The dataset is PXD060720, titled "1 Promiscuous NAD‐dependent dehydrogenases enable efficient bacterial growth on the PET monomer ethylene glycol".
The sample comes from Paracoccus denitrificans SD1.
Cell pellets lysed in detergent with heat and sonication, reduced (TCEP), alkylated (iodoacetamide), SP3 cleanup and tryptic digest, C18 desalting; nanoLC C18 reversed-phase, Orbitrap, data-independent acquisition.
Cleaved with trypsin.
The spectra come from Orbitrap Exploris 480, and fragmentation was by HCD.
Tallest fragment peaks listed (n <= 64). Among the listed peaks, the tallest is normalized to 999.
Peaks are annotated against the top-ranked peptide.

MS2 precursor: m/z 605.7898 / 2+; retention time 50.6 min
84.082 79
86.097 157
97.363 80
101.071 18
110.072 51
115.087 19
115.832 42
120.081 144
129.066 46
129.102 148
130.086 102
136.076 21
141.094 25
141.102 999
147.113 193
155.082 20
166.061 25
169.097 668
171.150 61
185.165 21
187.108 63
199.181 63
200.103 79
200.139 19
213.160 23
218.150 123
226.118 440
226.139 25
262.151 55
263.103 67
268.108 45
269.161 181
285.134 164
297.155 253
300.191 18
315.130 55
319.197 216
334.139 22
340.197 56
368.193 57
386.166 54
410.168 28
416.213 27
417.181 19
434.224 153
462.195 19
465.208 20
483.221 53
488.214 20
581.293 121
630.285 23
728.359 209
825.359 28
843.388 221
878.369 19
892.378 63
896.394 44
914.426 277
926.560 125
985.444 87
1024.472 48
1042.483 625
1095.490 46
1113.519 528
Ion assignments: immonium K-NH3 = 84.082 | internal AG-CO = 101.071 | immonium F = 120.081 | internal AG = 129.066 | y(1)-H2O = 129.102 | y(1)-NH3 = 130.086 | a(2) = 141.102 | y(1) = 147.113 | b(2) = 169.097 | internal AGA = 200.103 | y(2)-H2O = 200.139 | y(2) = 218.150 | b(3) = 226.118 | internal DF = 263.103 | a(4) = 269.161 | b(4) = 297.155 | internal GAAD = 315.130 | y(3) = 319.197 | internal ADF = 334.139 | a(5) = 340.197 | b(5) = 368.193 | internal DFF = 410.168 | y(4)-H2O = 416.213 | y(4) = 434.224 | b(6)-H2O = 465.208 | b(6) = 483.221 | y(5) = 581.293 | b(7) = 630.285 | y(6) = 728.359 | y(7) = 843.388 | b(9) = 892.378 | y(8) = 914.426 | y(10)-H2O = 1024.472 | y(10) = 1042.483 | y(11) = 1113.519
Call: PAGAADFFDTAK 99%
PTMs: none | Theoretical neutral mass: 1209.5666 Da | Mass error: -1.3 ppm | Explained intensity: 82% | Cleavages seen: 11 of 11 | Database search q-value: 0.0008 | Taxon: Paracoccus denitrificans | Measured neutral mass: 1209.565 Da | Stretches of unproven order: none